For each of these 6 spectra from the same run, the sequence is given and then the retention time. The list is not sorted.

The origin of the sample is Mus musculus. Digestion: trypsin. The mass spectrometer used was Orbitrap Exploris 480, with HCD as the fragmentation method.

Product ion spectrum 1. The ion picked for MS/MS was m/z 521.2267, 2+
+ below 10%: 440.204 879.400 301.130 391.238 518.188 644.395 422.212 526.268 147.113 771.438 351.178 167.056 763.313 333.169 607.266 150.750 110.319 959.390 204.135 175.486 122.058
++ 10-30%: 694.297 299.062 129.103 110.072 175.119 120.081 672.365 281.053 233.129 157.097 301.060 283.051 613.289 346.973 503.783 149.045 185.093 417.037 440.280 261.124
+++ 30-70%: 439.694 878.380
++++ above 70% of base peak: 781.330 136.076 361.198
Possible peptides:
- YPSSMDWR: almost certain
Peaks accounted for:
- 781.330: y(6)
- 136.076: immonium Y
- 361.198: y(2)
- 439.694: y(7)++
- 878.380: y(7)
- 694.297: y(5)
- 175.119: y(1)
- 233.129: a(2)
- 157.097: PS-CO internal
- 185.093: PS internal
- 261.124: b(2)
- 518.188: PSSMD internal
- 763.313: y(6)-H2O
- 607.266: y(4)
tR = 64.2 min

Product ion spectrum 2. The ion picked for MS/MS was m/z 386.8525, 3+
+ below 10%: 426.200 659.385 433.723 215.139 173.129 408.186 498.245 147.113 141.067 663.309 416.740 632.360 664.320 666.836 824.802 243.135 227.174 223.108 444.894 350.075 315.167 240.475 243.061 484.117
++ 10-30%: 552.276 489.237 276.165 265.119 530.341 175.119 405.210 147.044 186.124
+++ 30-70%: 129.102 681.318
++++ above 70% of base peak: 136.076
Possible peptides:
- YEGKEFETR: almost certain
Peaks accounted for:
- 136.076: immonium Y
- 681.318: y(5)
- 552.276: y(4)
- 489.237: y(8)-H2O++
- 276.165: y(2)
- 265.119: a(2)
- 175.119: y(1)
- 405.210: y(3)
- 186.124: GK internal
- 433.723: y(7)++
- 498.245: y(8)++
- 663.309: y(5)-H2O
- 315.167: EGK internal
tR = 32.5 min

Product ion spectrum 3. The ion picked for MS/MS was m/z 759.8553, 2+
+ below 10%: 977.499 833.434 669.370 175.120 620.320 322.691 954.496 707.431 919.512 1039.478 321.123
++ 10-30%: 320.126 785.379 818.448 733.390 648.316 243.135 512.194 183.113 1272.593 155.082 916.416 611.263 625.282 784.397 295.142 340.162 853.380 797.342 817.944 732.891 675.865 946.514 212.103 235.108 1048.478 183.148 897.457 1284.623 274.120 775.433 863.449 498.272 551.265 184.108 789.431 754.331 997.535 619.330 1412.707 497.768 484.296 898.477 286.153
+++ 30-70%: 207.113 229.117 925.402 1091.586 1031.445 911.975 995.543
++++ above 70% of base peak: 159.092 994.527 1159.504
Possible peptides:
- AYWQVHMDQLEV: almost certain
Peaks accounted for:
- 159.092: immonium W
- 1159.504: b(9)
- 207.113: a(2)
- 229.117: y(2)-H2O
- 1031.445: b(8)
- 785.379: b(6)
- 648.316: b(5)
- 512.194: HMDQ internal
- 1272.593: b(10)
- 916.416: b(7)
- 235.108: b(2)
- 620.320: a(5)
tR = 105.6 min

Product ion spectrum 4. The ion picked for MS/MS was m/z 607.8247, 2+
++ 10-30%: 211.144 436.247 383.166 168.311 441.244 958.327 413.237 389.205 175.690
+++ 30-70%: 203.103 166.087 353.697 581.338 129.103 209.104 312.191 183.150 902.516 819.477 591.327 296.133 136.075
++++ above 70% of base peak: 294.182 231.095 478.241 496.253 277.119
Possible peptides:
- HASSILPITEF: almost certain
Peaks accounted for:
- 294.182: PIT-H2O internal
- 478.241: b(5)-H2O
- 496.253: b(5)
- 277.119: y(2)-H2O
- 166.087: y(1)
- 353.697: b(7)++
- 209.104: b(2)
- 312.191: PIT internal
- 183.150: LP-CO internal
- 902.516: b(9)-H2O
- 819.477: b(8)
- 591.327: b(6)-H2O
- 296.133: b(3)
- 211.144: LP internal
- 383.166: b(4)
tR = 109.2 min

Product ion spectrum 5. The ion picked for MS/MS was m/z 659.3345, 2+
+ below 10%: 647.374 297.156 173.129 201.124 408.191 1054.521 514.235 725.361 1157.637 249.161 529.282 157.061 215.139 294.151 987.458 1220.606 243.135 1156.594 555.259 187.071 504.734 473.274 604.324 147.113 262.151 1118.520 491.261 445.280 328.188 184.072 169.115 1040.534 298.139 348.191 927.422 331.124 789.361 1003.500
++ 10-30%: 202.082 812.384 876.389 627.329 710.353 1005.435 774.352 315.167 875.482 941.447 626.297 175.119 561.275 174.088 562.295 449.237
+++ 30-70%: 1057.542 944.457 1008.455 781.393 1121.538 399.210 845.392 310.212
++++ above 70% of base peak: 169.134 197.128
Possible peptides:
- PVLYAM(ox)LDHSR: almost certain
Peaks accounted for:
- 169.134: a(2)
- 197.128: b(2)
- 1057.542: y(9)-CH4SO
- 944.457: y(8)-CH4SO
- 1008.455: y(8)
- 781.393: y(7)-CH4SO
- 1121.538: y(9)
- 399.210: y(3)
- 845.392: y(7)
- 310.212: b(3)
- 627.329: y(5)
- 710.353: y(6)-CH4SO
- 774.352: y(6)
- 175.119: y(1)
- 561.275: y(9)++
- 514.235: y(4)
- 1220.606: y(10)
- 504.734: y(8)++
- 473.274: b(4)
- 262.151: y(2)
- 445.280: a(4)
- 348.191: LYA internal
tR = 69.9 min

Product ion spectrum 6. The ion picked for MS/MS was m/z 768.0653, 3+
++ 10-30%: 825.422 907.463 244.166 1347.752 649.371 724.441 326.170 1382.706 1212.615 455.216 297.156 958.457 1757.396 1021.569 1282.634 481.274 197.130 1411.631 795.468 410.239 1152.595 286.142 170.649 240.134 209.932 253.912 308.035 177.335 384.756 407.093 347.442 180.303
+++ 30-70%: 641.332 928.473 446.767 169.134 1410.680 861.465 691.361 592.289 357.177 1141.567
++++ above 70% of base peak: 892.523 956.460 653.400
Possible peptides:
- REVQQPSMPVEEPAAPAQLPK: almost certain
Peaks accounted for:
- 892.523: y(9)
- 956.460: b(8)
- 653.400: y(6)
- 641.332: b(5)
- 928.473: a(8)
- 446.767: y(9)++
- 169.134: PV-CO internal
- 1410.680: b(12)
- 357.177: EVQ internal
- 825.422: b(7)
- 244.166: y(2)
- 724.441: y(7)
- 326.170: PVE internal
- 455.216: PVEE internal
- 297.156: PAQ internal
- 1021.569: y(10)
- 197.130: PV internal
- 795.468: y(8)
- 410.239: PAQL internal
- 1152.595: b(10)
- 240.134: PAA internal
tR = 75.6 min